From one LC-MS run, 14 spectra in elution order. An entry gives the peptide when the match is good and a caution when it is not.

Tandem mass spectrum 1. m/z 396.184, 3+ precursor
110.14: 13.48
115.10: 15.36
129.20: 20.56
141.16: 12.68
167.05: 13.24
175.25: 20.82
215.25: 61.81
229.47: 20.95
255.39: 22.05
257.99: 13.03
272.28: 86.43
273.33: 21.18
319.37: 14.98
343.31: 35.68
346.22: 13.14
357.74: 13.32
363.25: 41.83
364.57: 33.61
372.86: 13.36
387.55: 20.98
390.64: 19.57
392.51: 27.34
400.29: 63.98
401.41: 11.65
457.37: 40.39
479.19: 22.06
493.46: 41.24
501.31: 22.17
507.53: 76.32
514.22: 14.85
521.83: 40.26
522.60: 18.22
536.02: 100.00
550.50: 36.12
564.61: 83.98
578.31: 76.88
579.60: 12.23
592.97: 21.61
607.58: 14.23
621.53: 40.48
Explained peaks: nothing assigned
Leading candidate: none found

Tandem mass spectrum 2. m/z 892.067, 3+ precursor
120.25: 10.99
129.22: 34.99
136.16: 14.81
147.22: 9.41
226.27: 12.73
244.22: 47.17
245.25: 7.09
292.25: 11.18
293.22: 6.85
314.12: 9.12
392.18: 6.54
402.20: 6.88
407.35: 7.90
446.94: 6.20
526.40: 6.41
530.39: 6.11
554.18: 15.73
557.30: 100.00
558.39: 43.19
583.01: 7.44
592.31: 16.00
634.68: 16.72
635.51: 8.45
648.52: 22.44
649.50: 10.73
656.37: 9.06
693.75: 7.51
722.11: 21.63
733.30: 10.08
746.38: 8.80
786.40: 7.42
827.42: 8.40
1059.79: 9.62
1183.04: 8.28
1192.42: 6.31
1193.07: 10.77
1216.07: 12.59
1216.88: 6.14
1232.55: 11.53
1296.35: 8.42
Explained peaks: 147.22 y1, 244.22 y2, 557.30 y5, 656.37 y6, 827.42 y8, 746.38 y13^2+, 292.25 b2, 407.35 b3, 526.40 b9^2+, 648.52 b11^2+, 722.11 b12^2+, 786.40 b13^2+, 129.22 y1-18, 226.27 y2-18, 120.25 imm. F, 136.16 imm. Y, 558.39 y5 isotope
Leading candidate: YKDSAQKDDMIFEDC[Carbamidomethyl]GNVPSEPK at M+1
Estimated probability: 0.80
Could also be: YKDSAQ[Deamidated]KDDMIFEDC[Carbamidomethyl]GNVPSEPK, probability 0.05
A deamidated peptide is hard to tell from a heavier isotope of the unmodified one.
Taxon: Mus musculus

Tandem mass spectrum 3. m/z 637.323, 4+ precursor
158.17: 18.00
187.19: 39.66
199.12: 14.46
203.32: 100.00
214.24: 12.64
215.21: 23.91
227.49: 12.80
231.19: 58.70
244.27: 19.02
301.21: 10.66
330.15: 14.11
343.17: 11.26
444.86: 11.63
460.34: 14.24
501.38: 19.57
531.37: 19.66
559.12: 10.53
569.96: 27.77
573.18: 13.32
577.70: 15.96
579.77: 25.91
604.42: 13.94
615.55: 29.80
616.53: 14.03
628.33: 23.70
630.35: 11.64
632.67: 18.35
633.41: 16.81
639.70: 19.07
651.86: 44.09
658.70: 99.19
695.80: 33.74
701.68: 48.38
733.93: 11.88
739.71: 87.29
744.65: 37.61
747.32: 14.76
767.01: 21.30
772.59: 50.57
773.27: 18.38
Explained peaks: 501.38 y5, 444.86 y8^2+, 569.96 y10^2+, 744.65 y13^2+, 577.70 y16^3+, 639.70 y18^3+, 658.70 y19^3+, 739.71 y21^3+, 231.19 b2, 330.15 b3, 630.35 b6, 773.27 b15^2+, 158.17 y1-17, 215.21 y2-17, 203.32 a2, 573.18 b5 or b12^2+, 632.67 precursor-18^4+
Leading candidate: MVVNEGADGGQSVYHIHLHVLGGR at M+1
Estimated probability: 0.55
Could also be: MVVNEGADGGQ[Deamidated]SVYHIHLHVLGGR, probability 0.20; MVVN[Deamidated]EGADGGQSVYHIHLHVLGGR, probability 0.05
Taxon: Mus musculus

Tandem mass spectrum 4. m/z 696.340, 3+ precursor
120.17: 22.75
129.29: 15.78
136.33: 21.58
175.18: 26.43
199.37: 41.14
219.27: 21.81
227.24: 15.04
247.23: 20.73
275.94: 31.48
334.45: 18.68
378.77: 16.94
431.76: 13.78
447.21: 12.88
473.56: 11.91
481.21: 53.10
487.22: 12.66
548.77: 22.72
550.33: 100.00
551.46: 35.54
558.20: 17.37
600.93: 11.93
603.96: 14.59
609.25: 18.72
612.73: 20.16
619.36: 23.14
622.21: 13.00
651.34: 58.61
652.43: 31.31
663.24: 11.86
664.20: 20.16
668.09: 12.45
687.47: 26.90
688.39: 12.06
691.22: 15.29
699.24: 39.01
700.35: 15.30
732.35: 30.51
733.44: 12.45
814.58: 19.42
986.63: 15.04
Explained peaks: 175.18 y1, 550.33 y4, 275.94 y4^2+, 651.34 y5, 558.20 y9^2+, 622.21 y10^2+, 227.24 b2, 732.35 b6, 487.22 b8^2+, 609.25 b10^2+, 548.77 y9-18^2+, 199.37 a2, 120.17 imm. F, 652.43 y5 isotope, 733.44 b6 isotope
Leading candidate: LIKDDFLQQN[Deamidated]GYTPYDR
Estimated probability: 0.40

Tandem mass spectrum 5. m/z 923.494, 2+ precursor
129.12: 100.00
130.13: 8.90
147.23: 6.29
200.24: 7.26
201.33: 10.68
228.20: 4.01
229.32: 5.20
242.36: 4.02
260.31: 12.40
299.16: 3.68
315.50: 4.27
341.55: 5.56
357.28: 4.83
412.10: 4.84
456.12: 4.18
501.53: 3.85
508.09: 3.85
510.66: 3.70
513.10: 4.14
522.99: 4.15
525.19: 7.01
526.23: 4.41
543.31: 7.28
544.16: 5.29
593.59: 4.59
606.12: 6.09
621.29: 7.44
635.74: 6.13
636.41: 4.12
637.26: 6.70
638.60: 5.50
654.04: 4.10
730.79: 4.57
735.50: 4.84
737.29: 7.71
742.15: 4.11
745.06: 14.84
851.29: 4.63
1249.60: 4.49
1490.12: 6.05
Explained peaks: 147.23 y1, 260.31 y2, 636.41 y5, 737.29 y6, 851.29 y7, 745.06 y13^2+, 229.32 b2, 129.12 y1-18, 242.36 y2-18, 637.26 b6-18, 201.33 a2
Leading candidate: DLKPSNLLLNTTC[Carbamidomethyl]DLK at M+1
Estimated probability: 0.75

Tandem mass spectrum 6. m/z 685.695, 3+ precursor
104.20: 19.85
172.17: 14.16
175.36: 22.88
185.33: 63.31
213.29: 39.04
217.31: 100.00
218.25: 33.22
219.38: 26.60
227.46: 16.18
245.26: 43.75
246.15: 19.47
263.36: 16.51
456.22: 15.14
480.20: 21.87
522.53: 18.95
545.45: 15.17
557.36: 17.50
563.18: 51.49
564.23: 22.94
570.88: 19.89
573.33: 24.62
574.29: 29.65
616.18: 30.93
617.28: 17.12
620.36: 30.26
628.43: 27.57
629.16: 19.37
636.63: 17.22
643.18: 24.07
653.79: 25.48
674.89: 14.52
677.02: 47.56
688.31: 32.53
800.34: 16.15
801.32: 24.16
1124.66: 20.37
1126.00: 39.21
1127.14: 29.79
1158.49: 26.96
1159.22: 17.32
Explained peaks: 175.36 y1, 545.45 y4, 616.18 y5, 800.34 y7, 1124.66 y10, 563.18 y10^2+, 557.36 b5, 688.31 b6, 674.89 y12-18^2+, 104.20 imm. M
Leading candidate: LTDQVMQNPQVLAALQER at M+1
Estimated probability: 0.45
Could also be: LTDQVMQN[Deamidated]PQVLAALQER, probability 0.15; LTDQVMQNPQ[Deamidated]VLAALQER, probability 0.10

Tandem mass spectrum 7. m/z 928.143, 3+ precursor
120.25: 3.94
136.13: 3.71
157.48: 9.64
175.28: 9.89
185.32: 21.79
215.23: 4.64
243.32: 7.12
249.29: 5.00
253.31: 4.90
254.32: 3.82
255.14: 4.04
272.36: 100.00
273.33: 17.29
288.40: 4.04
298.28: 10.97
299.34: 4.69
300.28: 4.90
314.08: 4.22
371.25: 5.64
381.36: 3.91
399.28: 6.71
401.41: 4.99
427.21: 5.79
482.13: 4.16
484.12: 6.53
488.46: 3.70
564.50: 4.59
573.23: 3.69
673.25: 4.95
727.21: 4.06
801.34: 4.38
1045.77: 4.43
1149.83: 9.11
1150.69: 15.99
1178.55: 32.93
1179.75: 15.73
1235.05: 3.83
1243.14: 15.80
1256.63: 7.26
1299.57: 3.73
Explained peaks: 175.28 y1, 272.36 y2, 1149.83 y22^2+, 1178.55 y23^2+, 1299.57 y25^2+, 185.32 b2, 298.28 b3, 427.21 b4, 157.48 a2 or y1-18, 120.25 imm. F
Leading candidate: LALEGPLSTELRPGSDPGISAGEFDPR at M+1
Estimated probability: 0.90
Molecular formula: C121H193N33O42 | Matched intensity: 52% | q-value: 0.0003 | Taxon: Mus musculus | Order not fixed by the main ion series: L1-A2, P6-D25

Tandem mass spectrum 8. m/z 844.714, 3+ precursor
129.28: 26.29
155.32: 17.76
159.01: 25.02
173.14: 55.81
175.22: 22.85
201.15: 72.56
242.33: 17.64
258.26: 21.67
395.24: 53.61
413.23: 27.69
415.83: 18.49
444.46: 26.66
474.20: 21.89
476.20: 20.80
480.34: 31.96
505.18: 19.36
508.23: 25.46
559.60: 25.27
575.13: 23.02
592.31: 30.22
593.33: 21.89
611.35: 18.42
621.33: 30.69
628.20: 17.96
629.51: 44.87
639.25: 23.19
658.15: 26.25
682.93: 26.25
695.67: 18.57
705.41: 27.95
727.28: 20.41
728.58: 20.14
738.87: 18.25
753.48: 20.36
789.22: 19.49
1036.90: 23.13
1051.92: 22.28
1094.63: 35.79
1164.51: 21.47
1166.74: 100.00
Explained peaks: nothing assigned
Leading candidate: not identified

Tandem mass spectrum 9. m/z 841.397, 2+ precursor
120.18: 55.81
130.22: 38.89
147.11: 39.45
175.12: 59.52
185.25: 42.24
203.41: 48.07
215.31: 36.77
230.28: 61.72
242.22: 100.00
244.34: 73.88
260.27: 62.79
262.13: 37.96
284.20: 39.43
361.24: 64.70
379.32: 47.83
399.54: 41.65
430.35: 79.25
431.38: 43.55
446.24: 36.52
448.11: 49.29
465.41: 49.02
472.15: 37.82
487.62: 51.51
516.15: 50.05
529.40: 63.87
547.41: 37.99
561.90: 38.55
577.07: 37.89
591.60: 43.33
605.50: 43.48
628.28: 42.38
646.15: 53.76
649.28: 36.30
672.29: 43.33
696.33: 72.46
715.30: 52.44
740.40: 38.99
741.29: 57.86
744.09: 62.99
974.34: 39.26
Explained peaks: 147.11 y1, 244.34 y2, 516.15 y5, 230.28 b2, 361.24 b3, 448.11 b4, 547.41 b5, 646.15 b6, 628.28 b6-18, 120.18 imm. F
Leading candidate: DNMSVVLVC[Carbamidomethyl]FSNAPK at M+1
Estimated probability: 0.35
Could also be: DNMSVVLVC[Carbamidomethyl]FSN[Deamidated]APK, probability 0.15
A deamidated peptide is hard to tell from a heavier isotope of the unmodified one.

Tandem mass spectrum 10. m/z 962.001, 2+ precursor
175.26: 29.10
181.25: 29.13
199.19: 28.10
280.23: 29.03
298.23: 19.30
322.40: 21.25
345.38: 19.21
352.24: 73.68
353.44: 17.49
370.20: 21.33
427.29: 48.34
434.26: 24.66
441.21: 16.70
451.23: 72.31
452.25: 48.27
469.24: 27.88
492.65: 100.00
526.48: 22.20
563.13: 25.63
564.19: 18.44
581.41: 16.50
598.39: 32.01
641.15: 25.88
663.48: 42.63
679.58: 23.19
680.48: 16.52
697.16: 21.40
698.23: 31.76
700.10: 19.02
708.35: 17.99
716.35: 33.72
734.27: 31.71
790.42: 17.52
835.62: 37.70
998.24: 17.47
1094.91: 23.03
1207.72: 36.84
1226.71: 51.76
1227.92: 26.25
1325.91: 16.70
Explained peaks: 175.26 y1, 322.40 y2, 492.65 y4, 663.48 y5, 734.27 y6, 835.62 y7, 1226.71 y10, 1325.91 y11, 370.20 b4, 469.24 b5, 598.39 b6, 697.16 b7, 352.24 b4-18, 451.23 b5-18, 581.41 b6-17, 679.58 b7-18, 441.21 a5, 716.35 b13^2+ or y6-18
Leading candidate: GNPTVEVDLYTAK[Carbamyl]GLFR
Estimated probability: 0.90
Molecular formula: C86H135N23O27 | Matched intensity: 54% | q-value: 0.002 | Order not fixed by the main ion series: G1-T4, D8-Y10, G14-L15

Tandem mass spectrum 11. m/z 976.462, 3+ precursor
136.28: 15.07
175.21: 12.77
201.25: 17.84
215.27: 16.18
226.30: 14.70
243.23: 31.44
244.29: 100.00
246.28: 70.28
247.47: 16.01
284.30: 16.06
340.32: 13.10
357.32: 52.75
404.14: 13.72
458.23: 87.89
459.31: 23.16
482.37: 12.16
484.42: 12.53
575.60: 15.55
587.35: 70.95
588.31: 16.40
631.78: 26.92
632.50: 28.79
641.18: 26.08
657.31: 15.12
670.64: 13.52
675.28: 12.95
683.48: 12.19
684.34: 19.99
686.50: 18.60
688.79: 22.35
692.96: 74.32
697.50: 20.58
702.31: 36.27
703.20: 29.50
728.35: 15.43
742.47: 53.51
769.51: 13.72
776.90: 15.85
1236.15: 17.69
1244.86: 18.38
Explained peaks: 175.21 y1, 246.28 y2, 458.23 y4, 587.35 y5, 702.31 y6, 1244.86 y11, 641.18 b11^2+, 697.50 b12^2+, 684.34 y6-18, 357.32 b3-18, 243.23 b2-18 or b4-18^2+, 136.28 imm. Y, 459.31 y4 isotope, 588.31 y5 isotope
Leading candidate: YPNKYESIIATLC[Carbamidomethyl]ENLDSLDEPDAR at M+1
Estimated probability: 0.60
Could also be: YPN[Deamidated]KYESIIATLC[Carbamidomethyl]ENLDSLDEPDAR, probability 0.15; YPNKYESIIATLC[Carbamidomethyl]EN[Deamidated]LDSLDEPDAR, probability 0.05
Taxon: Mus musculus

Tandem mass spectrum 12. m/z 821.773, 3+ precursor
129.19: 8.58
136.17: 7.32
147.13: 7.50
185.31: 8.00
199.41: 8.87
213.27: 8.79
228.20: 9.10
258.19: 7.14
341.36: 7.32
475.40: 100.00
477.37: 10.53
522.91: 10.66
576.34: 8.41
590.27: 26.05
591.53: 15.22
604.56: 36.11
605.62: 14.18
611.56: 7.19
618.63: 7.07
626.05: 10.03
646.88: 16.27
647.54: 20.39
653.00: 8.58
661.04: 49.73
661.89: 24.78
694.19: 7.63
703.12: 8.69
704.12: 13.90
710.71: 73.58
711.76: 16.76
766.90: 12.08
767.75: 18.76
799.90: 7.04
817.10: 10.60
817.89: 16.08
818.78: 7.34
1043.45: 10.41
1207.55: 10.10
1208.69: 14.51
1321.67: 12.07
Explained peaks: 147.13 y1, 475.40 y4, 590.27 y5, 703.12 y6, 341.36 b6^2+, 576.34 b10^2+, 1208.69 b11, 604.56 b11^2+, 1321.67 b12, 661.04 b12^2+, 710.71 b13^2+, 767.75 b14^2+, 129.19 y1-18, 1043.45 y9 or b19^2+
Leading candidate: FALN[Deamidated]HPELVEGLVLINIDPC[Carbamidomethyl]AK
Estimated probability: 0.75
Could also be: FALNHPELVEGLVLINIDPC[Carbamidomethyl]AK at M+1, probability 0.10
A deamidated peptide is hard to tell from a heavier isotope of the unmodified one.
Taxon: Mus musculus

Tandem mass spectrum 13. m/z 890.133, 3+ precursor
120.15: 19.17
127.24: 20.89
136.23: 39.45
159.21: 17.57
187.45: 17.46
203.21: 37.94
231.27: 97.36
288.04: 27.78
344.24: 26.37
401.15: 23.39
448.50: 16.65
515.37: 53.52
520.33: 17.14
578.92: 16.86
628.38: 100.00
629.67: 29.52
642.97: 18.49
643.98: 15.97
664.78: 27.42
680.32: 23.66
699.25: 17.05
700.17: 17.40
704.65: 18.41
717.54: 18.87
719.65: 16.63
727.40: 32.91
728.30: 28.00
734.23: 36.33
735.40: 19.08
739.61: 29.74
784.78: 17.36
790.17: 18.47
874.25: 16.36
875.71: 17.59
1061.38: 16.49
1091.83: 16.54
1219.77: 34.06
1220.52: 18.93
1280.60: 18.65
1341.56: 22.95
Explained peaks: 288.04 y2, 401.15 y3, 515.37 y4, 628.38 y5, 727.40 y6, 1219.77 y20^2+, 231.27 b2, 344.24 b3, 734.23 b6, 664.78 b11^2+, 790.17 b13^2+, 699.25 b12-18^2+, 203.21 a2, 120.15 imm. F, 136.23 imm. Y, 735.40 b6 isotope
Leading candidate: TEISFRPNDPK[Carbamyl]SYEAYVLNIIR
Estimated probability: 0.90
Molecular formula: C120H186N32O37 | Matched intensity: 57% | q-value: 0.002 | Taxon: Mus musculus | Order not fixed by the main ion series: T1-E2, S4-R6, P7-K11, S12-Y13, E14-Y16, I21-R22

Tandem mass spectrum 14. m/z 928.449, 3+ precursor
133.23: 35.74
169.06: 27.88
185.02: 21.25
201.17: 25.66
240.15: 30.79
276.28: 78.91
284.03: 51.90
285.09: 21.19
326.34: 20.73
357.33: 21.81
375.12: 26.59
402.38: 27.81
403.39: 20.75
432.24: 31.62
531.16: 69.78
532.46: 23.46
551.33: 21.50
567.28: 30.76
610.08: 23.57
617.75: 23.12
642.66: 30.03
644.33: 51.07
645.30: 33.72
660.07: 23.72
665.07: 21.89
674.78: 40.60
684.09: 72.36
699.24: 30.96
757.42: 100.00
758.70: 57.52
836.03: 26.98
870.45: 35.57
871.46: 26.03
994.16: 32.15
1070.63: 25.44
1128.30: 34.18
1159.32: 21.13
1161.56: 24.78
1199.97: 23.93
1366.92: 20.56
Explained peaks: 402.38 y3, 531.16 y4, 644.33 y5, 757.42 y6, 870.45 y7, 1366.92 y13, 684.09 y13^2+, 1128.30 y21^2+, 276.28 b2, 375.12 b3, 432.24 b4, 1070.63 y9 or b21^2+
Leading candidate: DC[Carbamidomethyl]VGPEVENAC[Carbamidomethyl]AN[Deamidated]PAAGTVILLENLR
Estimated probability: 0.20
Could also be: DC[Carbamidomethyl]VGPEVEN[Deamidated]AC[Carbamidomethyl]ANPAAGTVILLENLR, probability 0.15
Same sequence; the site is what is uncertain.

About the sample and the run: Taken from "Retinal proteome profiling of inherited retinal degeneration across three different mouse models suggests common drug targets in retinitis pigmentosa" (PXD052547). The sample under study is from Mus musculus. Recorded for this sample: material: retina; genotype: RhoP23H/WT heterozygous; health: retinitis pigmentosa model (autosomal dominant). Enzyme used for proteolysis: trypsin. The instrument was Orbitrap Fusion Lumos, and the fragmentation method was HCD. Low-resolution MS/MS; allow 0.5 m/z on fragment masses.